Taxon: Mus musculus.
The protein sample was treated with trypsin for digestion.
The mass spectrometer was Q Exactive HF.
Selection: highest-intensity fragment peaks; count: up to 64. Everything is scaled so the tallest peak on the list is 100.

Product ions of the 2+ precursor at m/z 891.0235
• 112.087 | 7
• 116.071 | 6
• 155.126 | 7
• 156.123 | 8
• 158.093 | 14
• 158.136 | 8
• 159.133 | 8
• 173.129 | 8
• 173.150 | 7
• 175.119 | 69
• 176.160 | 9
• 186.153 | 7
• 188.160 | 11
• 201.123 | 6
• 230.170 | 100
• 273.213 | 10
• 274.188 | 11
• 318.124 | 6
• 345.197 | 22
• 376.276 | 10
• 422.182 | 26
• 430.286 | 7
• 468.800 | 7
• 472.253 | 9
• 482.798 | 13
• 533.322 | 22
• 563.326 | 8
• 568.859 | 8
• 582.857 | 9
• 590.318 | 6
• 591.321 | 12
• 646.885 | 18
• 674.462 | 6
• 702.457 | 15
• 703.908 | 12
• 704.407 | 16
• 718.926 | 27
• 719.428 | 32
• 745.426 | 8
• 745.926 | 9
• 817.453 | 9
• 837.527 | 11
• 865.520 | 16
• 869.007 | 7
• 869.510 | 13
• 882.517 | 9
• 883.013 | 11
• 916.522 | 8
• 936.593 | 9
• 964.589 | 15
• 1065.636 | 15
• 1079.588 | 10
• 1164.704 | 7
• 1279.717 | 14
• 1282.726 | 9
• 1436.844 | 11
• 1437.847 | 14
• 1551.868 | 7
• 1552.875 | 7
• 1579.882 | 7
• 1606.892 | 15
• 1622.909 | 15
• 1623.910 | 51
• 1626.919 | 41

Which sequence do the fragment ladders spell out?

With a charge of 2+, the precursor at m/z 891.0235 amounts to 1780.032 Da as a neutral molecule.

y ladder, read from the C-terminal end, beginning with water plus a proton (19.018):
y1 175.119: +156.101 = R
y2 274.188: +99.069 = V
y(n) 817.453: +543.265 = a stretch that the mass alone does not identify
y(n) 916.522: +99.069 = V
y(n) 1079.588: +163.066 = Y
y(n) 1436.844: +357.256 = K(+229.16)
Step from the last y ion to MH+: 344.20 = D with the terminal +229.16

The b series goes from the N-terminus, and its starting value is a proton (1.007):
b1 345.197: +344.190 = D with the terminal +229.16
b2 702.457: +357.260 = K(+229.16)
b3 865.520: +163.063 = Y
b4 964.589: +99.069 = V
b5 1065.636: +101.047 = T
b6 1164.704: +99.068 = V

Between the cleavages of b 1164.704 and y 274.188, by the precursor mass: 343.16 = a stretch that the mass alone does not identify

Reading, N- to C-terminus: (+229.16)-DK(+229.16)YVTV[343.16]VR (unresolved stretches are given as masses).

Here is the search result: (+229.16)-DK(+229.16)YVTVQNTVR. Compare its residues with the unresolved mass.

QNT weighs 343.149, for the gap of 343.16.
Its calculated mass is 1780.025 Da, and the precursor gives 1780.032.

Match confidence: confident, 99%
Explained peaks: whole tag at 230.170 | y1 at 175.119 | y10++ isotope at 719.428 | y10++ at 718.926 | b5++ at 533.322 | b1 at 345.197 | b7++ at 646.885 | b8++ isotope at 704.407 | b3 at 865.520 | b4 at 964.589 | b2 at 702.457 | b5 at 1065.636 | y10 isotope at 1437.847 | y1-NH3 at 158.093 | b8++ at 703.908 | a3 at 837.527 | y2 at 274.188 | y10 at 1436.844 | y9 at 1079.588 | b6++ at 582.857 | y7 at 817.453 | y4-NH3 at 472.253 | b9-H2O++ isotope at 745.926 | a4 at 936.593 | b9-H2O++ at 745.426 | y8 at 916.522 | int(VT-CO) at 173.129 | b6 at 1164.704 | imm. R-NH3 at 112.087 | a2 at 674.462 | int(VT) at 201.123